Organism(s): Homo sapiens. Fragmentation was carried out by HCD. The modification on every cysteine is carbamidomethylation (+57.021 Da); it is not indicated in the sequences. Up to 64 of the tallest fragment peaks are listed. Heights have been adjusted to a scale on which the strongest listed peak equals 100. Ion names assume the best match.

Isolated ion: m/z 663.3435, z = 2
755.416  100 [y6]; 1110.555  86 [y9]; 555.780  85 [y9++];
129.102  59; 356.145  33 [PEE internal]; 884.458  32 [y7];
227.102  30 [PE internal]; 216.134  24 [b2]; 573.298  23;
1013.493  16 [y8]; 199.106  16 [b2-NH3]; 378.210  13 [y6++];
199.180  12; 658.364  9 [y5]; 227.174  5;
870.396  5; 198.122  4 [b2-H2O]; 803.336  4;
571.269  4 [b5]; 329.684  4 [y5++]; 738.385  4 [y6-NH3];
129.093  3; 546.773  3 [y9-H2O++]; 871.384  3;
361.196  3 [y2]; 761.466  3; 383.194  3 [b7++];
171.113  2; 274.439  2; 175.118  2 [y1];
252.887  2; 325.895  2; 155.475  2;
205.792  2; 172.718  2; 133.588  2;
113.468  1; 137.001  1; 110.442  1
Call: SKPEEPPSIWR
ID confidence: 0.99
Lower-ranked matches: none close
Mass error: -3.8 ppm; Bond coverage: 8 of 10; Protein match: DNA-directed primase/polymerase protein (PRIMPOL, Q96LW4); Protein positions: 33-43; Protein's organism: Homo sapiens; Measured neutral mass: 1324.672 Da; Stretches of unproven order: S1-K2, S8-I9